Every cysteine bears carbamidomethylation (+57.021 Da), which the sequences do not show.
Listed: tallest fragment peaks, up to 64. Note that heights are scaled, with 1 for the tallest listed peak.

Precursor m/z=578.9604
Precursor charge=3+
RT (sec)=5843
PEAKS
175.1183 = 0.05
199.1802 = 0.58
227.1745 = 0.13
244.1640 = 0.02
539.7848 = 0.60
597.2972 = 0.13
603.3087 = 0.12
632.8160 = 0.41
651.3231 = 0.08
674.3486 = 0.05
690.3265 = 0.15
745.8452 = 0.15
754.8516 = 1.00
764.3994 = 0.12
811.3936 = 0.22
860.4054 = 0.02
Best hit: IIEDAN[+0.9840]GYRDEVIAR
Assignment confidence: confident
Could also be: n/a
Theoretical neutral mass: 1733.8584 Da; Intensity explained: 89%; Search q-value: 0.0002; From protein: Protein HflK (hflK, Q88DD5); Species: Pseudomonas putida
Peaks accounted for: y1 175.1183; y9++ 539.7848; y10++ 597.2972; y11++ 632.8160; y12++ 690.3265; y13++ 754.8516; y14++ 811.3936; b2 227.1745; y13-H2O++ 745.8452; a2 199.1802

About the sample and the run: Taxon: Pseudomonas putida KT2440. Cleaved with trypsin. Acquired on LTQ Orbitrap XL.